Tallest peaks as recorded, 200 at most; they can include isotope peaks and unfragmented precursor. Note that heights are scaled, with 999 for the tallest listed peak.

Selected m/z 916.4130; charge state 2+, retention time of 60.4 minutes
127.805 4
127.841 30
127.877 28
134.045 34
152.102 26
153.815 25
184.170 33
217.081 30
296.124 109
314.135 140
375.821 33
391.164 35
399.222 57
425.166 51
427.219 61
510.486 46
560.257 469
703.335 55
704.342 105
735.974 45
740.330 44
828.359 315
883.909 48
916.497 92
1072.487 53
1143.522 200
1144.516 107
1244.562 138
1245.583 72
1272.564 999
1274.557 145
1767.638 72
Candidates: {"[+42.0106]-AQSRDGGNPFAEPSELD": "90%"}
Elemental formula: C76H114N22O31; Monoisotopic mass: 1830.8020 Da; Mass error: +5.1 ppm; Intensity explained: 72%
Ion assignments: b12 at 1272.564; y5 at 560.257; b8 at 828.359; b11 at 1143.522; int. EPS at 314.135; a12 at 1244.562; int. EPS-H2O at 296.124; b11 iso1 at 1144.516; int. PSEL at 427.219; b10 at 1072.487; y1 at 134.045; int. SE at 217.081

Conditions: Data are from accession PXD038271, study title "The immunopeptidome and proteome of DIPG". Organism of origin: Homo sapiens. Recorded for this sample: strain: SU-DIPG35; material: cultured cells; health: diffuse intrinsic pontine glioma; medium: tumor stem medium; extract: HLA-A2 peptide pull-down (BB7.2); method: Q Exactive Plus, nanoLC-MS/MS DDA. The peptides were measured without protease digestion.